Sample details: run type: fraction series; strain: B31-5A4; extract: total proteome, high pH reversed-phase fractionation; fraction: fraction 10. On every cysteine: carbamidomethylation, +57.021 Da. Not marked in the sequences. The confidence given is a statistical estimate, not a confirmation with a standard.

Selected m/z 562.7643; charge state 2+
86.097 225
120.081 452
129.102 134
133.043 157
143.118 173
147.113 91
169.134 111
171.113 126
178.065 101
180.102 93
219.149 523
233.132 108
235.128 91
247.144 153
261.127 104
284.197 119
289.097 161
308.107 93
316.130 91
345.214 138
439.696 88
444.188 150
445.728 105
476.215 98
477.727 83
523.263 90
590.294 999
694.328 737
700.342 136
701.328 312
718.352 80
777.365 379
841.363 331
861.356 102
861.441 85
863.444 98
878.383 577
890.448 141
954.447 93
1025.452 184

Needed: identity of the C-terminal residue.
Lysine, written K.

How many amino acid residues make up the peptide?
The peptide has 9 residues.

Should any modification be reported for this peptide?
Yes, the peptide carries deamidation on N6.

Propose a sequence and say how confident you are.
VFYCGN[Deamidated]VHK 98%

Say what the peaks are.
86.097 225 ?
120.081 452 imm F
129.102 134 y1-H2O
133.043 157 imm C(cam)
143.118 173 ?
147.113 91 y1
169.134 111 ?
171.113 126 ?
178.065 101 ?
180.102 93 ?
219.149 523 a2
233.132 108 ?
235.128 91 ?
247.144 153 b2
261.127 104 ?
284.197 119 ?
289.097 161 ?
308.107 93 ?
316.130 91 ?
345.214 138 ?
439.696 88 y7++
444.188 150 ?
445.728 105 ?
476.215 98 ?
477.727 83 ?
523.263 90 ?
590.294 999 ?
694.328 737 ?
700.342 136 ?
701.328 312 ?
718.352 80 ?
777.365 379 ?
841.363 331 b7
861.356 102 y7-NH3
861.441 85 ?
863.444 98 ?
878.383 577 y7
890.448 141 ?
954.447 93 ?
1025.452 184 y8

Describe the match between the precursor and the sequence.
Taking 562.7633 as the calculated m/z, the error equals +1.8 ppm.

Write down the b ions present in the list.
b2 and b7.

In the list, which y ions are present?
y1, y7 and y8.

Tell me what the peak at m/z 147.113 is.
The peak at m/z 147.113 is y1: the last residue (K), charge 1+.